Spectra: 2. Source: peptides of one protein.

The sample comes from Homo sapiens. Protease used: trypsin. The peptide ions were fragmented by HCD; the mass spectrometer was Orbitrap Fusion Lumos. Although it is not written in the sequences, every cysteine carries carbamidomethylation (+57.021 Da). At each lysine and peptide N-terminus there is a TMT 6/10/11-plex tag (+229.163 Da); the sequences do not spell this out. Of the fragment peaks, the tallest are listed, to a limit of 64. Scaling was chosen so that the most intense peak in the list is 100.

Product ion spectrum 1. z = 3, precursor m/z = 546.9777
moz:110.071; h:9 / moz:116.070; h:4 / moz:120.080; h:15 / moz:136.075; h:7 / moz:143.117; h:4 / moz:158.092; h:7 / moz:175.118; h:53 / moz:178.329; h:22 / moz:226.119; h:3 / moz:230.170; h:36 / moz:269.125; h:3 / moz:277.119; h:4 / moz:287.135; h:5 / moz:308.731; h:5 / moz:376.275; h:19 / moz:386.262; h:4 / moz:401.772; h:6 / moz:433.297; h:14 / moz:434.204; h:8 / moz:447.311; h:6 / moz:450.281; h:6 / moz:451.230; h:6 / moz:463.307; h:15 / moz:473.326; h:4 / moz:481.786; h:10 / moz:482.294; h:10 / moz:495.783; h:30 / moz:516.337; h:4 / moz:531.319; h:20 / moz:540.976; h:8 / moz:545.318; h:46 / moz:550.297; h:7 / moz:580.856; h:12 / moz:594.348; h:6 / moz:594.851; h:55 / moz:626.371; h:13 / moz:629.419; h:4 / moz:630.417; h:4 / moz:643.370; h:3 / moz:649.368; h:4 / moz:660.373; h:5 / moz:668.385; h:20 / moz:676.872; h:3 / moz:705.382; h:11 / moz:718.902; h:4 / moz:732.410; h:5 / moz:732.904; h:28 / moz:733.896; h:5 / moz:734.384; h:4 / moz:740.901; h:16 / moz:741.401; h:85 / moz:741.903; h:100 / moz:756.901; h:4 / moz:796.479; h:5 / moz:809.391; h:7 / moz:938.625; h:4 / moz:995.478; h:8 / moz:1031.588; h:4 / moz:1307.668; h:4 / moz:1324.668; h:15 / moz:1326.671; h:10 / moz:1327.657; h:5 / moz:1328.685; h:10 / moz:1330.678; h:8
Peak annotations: 175.118 is y1, 451.230 is y3, 226.119 is y3++, 550.297 is y4, 649.368 is y5, 809.391 is y6, 995.478 is y7, 676.872 is y8++, 495.783 is b4++, 545.318 is b5++, 594.851 is b6++, 668.385 is b7++, 732.904 is b8++, 158.092 is y1-NH3, 287.135 is y2-NH3, 434.204 is y3-NH3, 540.976 is precursor-H2O+++, 120.080 is immonium F, 230.170 is cleaved tag
Peptide call: GKWCVVFER (0.99)

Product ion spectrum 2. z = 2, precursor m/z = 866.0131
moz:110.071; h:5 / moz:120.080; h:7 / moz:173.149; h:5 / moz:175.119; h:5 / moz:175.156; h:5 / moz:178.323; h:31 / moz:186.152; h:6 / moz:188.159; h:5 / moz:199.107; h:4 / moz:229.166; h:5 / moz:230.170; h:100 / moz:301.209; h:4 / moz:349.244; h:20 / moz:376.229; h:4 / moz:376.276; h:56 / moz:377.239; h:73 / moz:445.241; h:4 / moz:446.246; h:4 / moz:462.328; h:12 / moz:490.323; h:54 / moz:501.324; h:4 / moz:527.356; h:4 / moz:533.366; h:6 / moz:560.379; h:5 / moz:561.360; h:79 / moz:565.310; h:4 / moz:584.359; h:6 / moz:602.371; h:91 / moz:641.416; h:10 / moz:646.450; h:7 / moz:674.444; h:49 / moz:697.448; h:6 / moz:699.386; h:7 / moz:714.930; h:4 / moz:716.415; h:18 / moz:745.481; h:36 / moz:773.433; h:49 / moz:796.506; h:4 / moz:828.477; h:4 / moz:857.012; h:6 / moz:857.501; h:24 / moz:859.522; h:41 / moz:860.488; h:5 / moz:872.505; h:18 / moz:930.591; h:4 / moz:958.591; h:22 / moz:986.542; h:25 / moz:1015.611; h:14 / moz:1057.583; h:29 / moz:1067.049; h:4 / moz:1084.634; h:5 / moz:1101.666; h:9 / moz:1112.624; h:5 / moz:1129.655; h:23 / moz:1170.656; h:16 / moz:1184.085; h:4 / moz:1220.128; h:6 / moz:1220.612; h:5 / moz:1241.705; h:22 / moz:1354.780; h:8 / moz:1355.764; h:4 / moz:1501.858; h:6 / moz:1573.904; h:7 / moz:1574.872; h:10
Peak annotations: 376.276 is y1, 602.371 is y3, 716.415 is y4, 773.433 is y5, 872.505 is y6, 986.542 is y7, 1057.583 is y8, 1241.705 is y10, 1354.780 is y11, 377.239 is b1, 490.323 is b2, 561.360 is b3, 674.444 is b4, 745.481 is b5, 859.522 is b6, 958.591 is b7, 1015.611 is b8, 1129.655 is b9, 1355.764 is b11, 584.359 is y3-H2O, 699.386 is y4-NH3, 1112.624 is b9-NH3, 349.244 is a1, 462.328 is a2, 533.366 is a3, 646.450 is a4, 930.591 is a7, 1101.666 is a9, 857.012 is precursor-H2O++, 857.501 is precursor-NH3++, 120.080 is immonium F, 230.170 is cleaved tag
Peptide call: FIALANVGNPEK (0.99)

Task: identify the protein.
CWF19-like protein 1 (CWF19L1, Q69YN2).

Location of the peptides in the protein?
FIALANVGNPEK (223-234), GKWCVVFER (400-408).

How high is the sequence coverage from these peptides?
21 out of 538 residues (4%).